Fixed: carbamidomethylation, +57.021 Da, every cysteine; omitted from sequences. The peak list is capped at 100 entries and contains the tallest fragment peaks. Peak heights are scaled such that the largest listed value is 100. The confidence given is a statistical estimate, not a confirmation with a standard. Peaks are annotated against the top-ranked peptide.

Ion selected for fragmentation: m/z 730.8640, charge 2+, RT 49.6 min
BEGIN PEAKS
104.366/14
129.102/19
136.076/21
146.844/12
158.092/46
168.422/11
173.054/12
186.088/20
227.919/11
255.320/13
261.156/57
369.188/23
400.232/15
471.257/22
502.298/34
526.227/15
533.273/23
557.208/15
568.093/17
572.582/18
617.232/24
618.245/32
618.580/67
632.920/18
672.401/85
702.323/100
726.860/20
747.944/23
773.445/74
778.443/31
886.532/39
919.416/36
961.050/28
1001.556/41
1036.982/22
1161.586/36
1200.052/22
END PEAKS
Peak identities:
  129.102 y1-H2O
  158.092 a2
  186.088 b2
  261.156 y2
  502.298 y4
  672.401 y6
  773.445 y7
  886.532 y8
  1001.556 y9
  1161.586 y10
Candidate sequences:
1) NANCDLTGILQNK, 0.99
Calculated mass: 1459.7089 Da | Share of listed intensity explained: 40% | Source protein: MmgE/PrpD N-terminal domain-containing protein (GSPATT00022808001, A0E2W9) | Protein positions: 545-557 | Taxon: Paramecium tetraurelia | Measured neutral mass: 1459.713 Da

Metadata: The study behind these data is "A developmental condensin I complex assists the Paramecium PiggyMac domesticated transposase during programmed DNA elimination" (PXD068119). The biological source of the sample is Paramecium tetraurelia. Digestion: trypsin. Instrument for these spectra: timsTOF Pro 2.